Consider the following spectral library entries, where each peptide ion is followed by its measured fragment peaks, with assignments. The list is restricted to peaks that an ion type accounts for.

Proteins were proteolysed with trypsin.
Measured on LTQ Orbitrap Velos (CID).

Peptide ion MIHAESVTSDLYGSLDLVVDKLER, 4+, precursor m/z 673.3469
426.204 3 b8-18^2
435.211 5 b8^2
469.718 3 b9-18^2
486.298 6 y8^2
502.943 5 y13^3
527.235 3 b10-18^2
536.241 18 b10^2
540.637 4 y14^3
540.973 5 y14^3 13C
543.809 7 y9^2
545.342 9 y4
583.777 14 b11-18^2
592.784 33 b11^2
600.354 6 y10^2
607.992 8 y16^3
641.672 14 y17^3
643.868 14 y11^2
660.362 5 y5
663.376 6 y12-18^2
702.824 3 b13^2
750.356 6 b7-18
753.910 100 y13^2
759.437 10 y6
768.367 6 b7
810.453 15 y14^2
858.507 7 y7
867.965 13 y15^2
869.416 3 b8
911.483 11 y16^2
911.984 16 y16^2 13C
962.005 11 y17^2
971.593 3 y8
1071.474 8 b10
1184.560 4 b11
Probability correct: 99%

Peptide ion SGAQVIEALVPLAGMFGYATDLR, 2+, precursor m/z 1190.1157
556.308 2 b6
575.311 2 y5
738.374 4 y6
756.387 5 b8
795.395 3 y7
841.474 1 a9
851.463 6 b9-18
869.470 23 b9
942.461 3 y8
950.527 7 b10-18
968.543 52 b10
1130.526 11 y10
1201.553 2 y11
1249.708 4 b13
1411.701 100 y13
1510.766 18 y14
1584.836 2 b16
1694.875 3 y16
1823.925 2 y17
Probability correct: 99%